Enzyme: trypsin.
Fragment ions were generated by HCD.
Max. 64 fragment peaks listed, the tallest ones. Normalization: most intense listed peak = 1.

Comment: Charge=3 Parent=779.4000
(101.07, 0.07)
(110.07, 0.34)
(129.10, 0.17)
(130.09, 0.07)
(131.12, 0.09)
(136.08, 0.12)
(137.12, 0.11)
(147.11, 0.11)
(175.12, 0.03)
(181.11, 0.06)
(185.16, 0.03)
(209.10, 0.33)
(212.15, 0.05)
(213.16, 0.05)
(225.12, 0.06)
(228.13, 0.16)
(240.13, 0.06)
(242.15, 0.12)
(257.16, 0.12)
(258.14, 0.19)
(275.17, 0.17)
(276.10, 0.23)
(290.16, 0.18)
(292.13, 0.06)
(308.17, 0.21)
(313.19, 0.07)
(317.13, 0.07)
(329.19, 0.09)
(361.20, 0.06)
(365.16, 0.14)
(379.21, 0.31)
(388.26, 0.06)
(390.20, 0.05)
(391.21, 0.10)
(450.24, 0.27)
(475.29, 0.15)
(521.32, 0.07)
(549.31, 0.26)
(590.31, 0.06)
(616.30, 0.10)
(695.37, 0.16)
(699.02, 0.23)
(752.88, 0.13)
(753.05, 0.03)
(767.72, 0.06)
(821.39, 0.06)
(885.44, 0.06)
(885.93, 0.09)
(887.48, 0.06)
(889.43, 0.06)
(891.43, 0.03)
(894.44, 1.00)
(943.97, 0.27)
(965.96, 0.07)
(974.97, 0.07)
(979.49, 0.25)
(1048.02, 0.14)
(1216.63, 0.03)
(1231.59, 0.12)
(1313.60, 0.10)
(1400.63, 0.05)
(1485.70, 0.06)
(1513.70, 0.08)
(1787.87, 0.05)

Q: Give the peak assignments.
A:
- 101.07: imm Q
- 110.07: imm H
- 129.10: y1-18
- 130.09: y1-17
- 147.11: y1
- 181.11: internal HA-28
- 209.10: internal HA
- 225.12: b2-17
- 242.15: b2
- 257.16: y2-18
- 258.14: y2-17
- 275.17: y2
- 308.17: internal HAV
- 361.20: b3-18
- 379.21: b3
- 388.26: y3
- 450.24: b4
- 475.29: y4
- 521.32: a5
- 549.31: b5
- 590.31: y5
- 695.37: y13^2
- 699.02: y20^3
- 752.88: y14^2
- 885.44: y17-18^2
- 885.93: y17-17^2
- 887.48: y8
- 894.44: y17^2
- 943.97: y18^2
- 965.96: b19-18^2
- 974.97: b19^2
- 979.49: y19^2
- 1048.02: y20^2
- 1787.87: y17

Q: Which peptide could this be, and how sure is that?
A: LQHAVPADDGTTRSPSIDSIQK
Probability correct: 0.99